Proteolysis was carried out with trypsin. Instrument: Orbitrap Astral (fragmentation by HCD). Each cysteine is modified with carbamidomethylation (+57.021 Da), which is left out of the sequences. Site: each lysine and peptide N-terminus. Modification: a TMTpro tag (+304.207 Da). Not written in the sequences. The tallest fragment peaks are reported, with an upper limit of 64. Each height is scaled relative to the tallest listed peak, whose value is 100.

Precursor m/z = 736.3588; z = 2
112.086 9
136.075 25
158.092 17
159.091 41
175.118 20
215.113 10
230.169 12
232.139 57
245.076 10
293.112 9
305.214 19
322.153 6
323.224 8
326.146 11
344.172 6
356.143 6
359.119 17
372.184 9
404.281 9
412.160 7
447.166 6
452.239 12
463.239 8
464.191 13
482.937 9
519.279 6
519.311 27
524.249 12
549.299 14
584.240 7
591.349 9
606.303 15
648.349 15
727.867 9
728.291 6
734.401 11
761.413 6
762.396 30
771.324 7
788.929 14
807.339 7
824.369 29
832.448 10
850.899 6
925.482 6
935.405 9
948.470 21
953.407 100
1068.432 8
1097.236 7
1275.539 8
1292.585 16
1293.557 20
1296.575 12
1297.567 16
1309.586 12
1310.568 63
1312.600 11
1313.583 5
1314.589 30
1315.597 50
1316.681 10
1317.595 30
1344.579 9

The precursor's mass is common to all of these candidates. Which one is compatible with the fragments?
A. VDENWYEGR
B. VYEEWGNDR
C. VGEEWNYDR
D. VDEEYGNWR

A

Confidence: 0.99
Fragment matches:
mz,ion
175.118,y1
232.139,y2
524.249,y4
824.369,y6
953.407,y7
1068.432,y8
404.281,b1
519.311,b2
648.349,b3
762.396,b4
948.470,b5
158.092,y1-NH3
215.113,y2-NH3
807.339,y6-NH3
935.405,y7-H2O
734.401,a4
245.076,internal DE
293.112,internal YE
359.119,internal DEN
464.191,internal NWY
112.086,R-NH3 immonium
136.075,Y immonium
159.091,W immonium
305.214,tag ion